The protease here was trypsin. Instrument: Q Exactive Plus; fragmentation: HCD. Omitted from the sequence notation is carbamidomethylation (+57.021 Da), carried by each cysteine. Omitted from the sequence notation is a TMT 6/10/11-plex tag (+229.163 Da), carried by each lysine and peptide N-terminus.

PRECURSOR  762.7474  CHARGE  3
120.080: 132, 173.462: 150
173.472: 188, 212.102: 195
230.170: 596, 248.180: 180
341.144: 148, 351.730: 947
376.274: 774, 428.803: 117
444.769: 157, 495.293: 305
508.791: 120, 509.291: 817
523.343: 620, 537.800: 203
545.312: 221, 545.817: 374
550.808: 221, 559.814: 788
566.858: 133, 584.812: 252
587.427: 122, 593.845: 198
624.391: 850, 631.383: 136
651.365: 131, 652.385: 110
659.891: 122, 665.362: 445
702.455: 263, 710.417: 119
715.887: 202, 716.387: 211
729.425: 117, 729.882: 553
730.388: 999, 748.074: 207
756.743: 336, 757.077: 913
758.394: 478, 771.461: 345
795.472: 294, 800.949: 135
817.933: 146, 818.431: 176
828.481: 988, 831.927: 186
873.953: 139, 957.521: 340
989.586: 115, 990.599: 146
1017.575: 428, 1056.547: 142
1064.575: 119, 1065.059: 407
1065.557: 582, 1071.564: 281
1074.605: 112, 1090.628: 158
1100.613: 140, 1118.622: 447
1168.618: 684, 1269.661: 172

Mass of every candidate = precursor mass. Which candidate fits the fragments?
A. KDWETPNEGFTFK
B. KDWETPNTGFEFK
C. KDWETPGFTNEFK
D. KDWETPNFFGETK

The answer is KDWETPNEGFTFK, option A.

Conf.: 99%
Marked peaks: 376.27 is y1, 523.34 is y2, 624.39 is y3, 771.46 is y4, 828.48 is y5, 957.52 is y6, 1071.56 is y7, 1168.62 is y8, 584.81 is y8(2+), 1269.66 is y9, 587.43 is b1, 702.46 is b2, 351.73 is b2(2+), 444.77 is b3(2+), 1017.58 is b4, 509.29 is b4(2+), 1118.62 is b5, 559.81 is b5(2+), 665.36 is b7(2+), 729.88 is b8(2+), 758.39 is b9(2+), 831.93 is b10(2+), 1100.61 is b5-18, 550.81 is b5-18(2+), 1090.63 is a5, 756.74 is prec-18(3+), 757.08 is prec-17(3+), 212.10 is int PN, 341.14 is int PNE, 120.08 is immonium F, 230.17 is intact tag